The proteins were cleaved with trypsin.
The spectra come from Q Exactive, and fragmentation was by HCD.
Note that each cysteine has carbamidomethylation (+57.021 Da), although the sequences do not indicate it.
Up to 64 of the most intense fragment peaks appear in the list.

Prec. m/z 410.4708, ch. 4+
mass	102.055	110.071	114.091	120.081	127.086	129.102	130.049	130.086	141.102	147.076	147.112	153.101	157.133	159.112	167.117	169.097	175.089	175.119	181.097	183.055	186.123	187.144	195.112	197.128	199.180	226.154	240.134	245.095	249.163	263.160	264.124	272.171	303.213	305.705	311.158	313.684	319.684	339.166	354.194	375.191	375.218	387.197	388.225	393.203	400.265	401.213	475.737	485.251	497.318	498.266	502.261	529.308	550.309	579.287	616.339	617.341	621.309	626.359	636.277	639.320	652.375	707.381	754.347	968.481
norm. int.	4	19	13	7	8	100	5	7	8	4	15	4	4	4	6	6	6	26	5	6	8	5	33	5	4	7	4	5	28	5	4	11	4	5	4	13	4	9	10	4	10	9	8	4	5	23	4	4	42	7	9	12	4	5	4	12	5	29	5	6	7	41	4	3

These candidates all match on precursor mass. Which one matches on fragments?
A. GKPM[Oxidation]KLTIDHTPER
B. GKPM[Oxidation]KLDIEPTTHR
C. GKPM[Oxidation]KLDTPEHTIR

A; GKPM[Oxidation]KLTIDHTPER.

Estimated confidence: very strong, 99%
Fragment assignments:
ion	m/z
y1	175.119
y3	401.213
y4	502.261
y5	639.320
y6	754.347
y8	968.481
y12+++	485.251
b2	186.123
y5-H2O	621.309
y5-H2O++	311.158
y8-H2O++	475.737
b2-NH3	169.097
E immonium	102.055
H immonium	110.071